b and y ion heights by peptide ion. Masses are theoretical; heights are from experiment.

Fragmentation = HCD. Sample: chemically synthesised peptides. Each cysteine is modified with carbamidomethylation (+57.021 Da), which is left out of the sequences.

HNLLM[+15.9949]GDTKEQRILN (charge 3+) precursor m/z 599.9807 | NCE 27
133.061	16	y1+
246.145	8	y2+
252.109	30	b2+
313.160	4	b5++
365.193	10	b3+
386.719	1	y6++
399.184	2	b7++
449.708	3	b8++
450.767	12	y7++
478.277	13	b4+
501.291	100	y8++
515.330	3	y4+
558.804	2	y9++
578.277	9	b10++
587.315	4	y10++
625.313	5	b5+
642.306	2	b11++
643.389	17	y5+
660.832	8	y11++
717.375	14	y12++
720.357	2	b12++
772.431	31	y6+
773.917	35	y13++
776.899	6	b13++
797.361	41	b7+
830.938	50	y14++
833.441	8	b14++
898.409	9	b8+
900.526	5	y7+
1001.574	2	y8+
1173.622	1	y10+

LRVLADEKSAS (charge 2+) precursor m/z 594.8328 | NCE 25
106.050	1	y1+
177.087	4	y2+
264.119	11	y3+
270.192	6	b2+
369.261	2	b3+
392.214	8	y4+
399.229	1	b7++
463.277	16	b8++
482.345	10	b4+
506.793	70	b9++
521.257	29	y5+
538.291	1	y10++
542.311	100	b10++
553.382	12	b5+
636.284	3	y6+
668.409	54	b6+
707.321	2	y7+
797.452	34	b7+
919.473	2	y9+
925.547	28	b8+
1012.579	2	b9+

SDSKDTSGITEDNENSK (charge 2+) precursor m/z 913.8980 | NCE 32
147.113	16	y1+
234.145	31	y2+
290.098	13	b3+
348.188	34	y3+
533.220	47	b5+
591.273	48	y5+
634.268	34	b6+
706.300	43	y6+
721.300	24	b7+
812.868	60	y15++
835.343	44	y7+
891.405	25	b9+
936.391	100	y8+
1049.475	18	y9+
1106.496	56	y10+
1193.528	45	y11+
1236.523	24	b12+
1294.576	51	y12+
1409.603	64	y13+

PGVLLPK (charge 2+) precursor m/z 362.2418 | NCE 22
147.113	12	y1+
155.081	24	b2+
244.166	77	y2+
254.150	26	b3+
285.205	1	y5++
357.250	12	y3+
367.234	37	b4+
470.334	19	y4+
480.318	40	b5+
569.402	22	y5+
577.371	8	b6+
626.424	100	y6+